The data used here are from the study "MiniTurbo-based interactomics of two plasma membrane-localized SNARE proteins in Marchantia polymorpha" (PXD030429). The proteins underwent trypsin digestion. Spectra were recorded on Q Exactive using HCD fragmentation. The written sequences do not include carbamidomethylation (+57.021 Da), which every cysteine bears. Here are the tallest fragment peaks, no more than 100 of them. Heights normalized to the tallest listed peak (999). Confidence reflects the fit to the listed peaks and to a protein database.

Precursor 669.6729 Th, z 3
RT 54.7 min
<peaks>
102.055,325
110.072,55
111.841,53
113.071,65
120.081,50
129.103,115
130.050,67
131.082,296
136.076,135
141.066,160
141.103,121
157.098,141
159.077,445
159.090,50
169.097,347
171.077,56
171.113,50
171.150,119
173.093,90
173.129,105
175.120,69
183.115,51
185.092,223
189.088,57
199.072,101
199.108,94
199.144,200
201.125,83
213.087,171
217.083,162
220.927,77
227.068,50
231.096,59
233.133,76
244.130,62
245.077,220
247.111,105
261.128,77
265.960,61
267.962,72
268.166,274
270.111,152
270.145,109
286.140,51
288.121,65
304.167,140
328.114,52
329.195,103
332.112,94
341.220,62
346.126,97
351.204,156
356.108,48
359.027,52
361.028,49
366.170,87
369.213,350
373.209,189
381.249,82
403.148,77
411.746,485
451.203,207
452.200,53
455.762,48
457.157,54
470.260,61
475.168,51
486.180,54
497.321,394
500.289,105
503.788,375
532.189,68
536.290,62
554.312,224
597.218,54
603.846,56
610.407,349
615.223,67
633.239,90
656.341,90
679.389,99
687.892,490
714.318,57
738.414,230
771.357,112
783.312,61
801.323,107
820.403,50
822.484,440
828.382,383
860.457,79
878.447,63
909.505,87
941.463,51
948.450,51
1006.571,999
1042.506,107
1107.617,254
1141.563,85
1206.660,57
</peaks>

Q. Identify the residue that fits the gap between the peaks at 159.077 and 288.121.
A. Delta = 129.044; match: glutamate (E) (residue mass 129.043).

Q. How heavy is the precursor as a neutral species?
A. In daltons, 2005.997, from (m/z − 1.00728) × 3.

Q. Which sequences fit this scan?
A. ASEDETPAVTPSPDIPRPK
Confidence: 0.99

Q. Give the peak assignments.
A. y9 at 1006.571; y13²⁺ at 687.892; y7²⁺ at 411.746; b2 at 159.077; y7 at 822.484; y4 at 497.321; y9²⁺ at 503.788; TPAV internal at 369.213; y5 at 610.407; PA internal at 169.097; Imm-E at 102.055; a2 at 131.082; PAV internal at 268.166; y10 at 1107.617; y14²⁺ at 738.414; y10²⁺ at 554.312; PS internal at 185.092; ED internal at 245.077; PD internal at 213.087; SE internal at 217.083; b2-H2O at 141.066; b3-H2O at 270.111; PS-CO internal at 157.098; PA-CO internal at 141.103; y1-H2O at 129.103; TPA internal at 270.145; b8 at 801.323; VT-CO internal at 173.129; SE-H2O internal at 199.072; DET internal at 346.126; TP internal at 199.108; b6 at 633.239; VT internal at 201.125; y16²⁺ at 860.457; b4 at 403.148; b5 at 532.189; b6-H2O at 615.223; b3 at 288.121; b8-H2O at 783.312; ET internal at 231.096; SE-CO internal at 189.088; y11²⁺ at 603.846; DET-H2O internal at 328.114; TPS internal at 286.140; EDET internal at 475.168; VT-H2O internal at 183.115; ED-H2O internal at 227.068; AV internal at 171.113

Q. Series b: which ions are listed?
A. b2, b3, b4, b5, b6 and b8.

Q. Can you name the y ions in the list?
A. y4, y5, y7, y9, y10, y11, y13, y14 and y16.

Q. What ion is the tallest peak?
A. The ion y9 accounts for m/z 1006.571: the last 9 residues (PSPDIPRPK), charge 1+.

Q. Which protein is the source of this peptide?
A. 30S ribosomal protein S16, chloroplastic (AXG93_1175s1120, A0A176VP72), residues 66 to 84.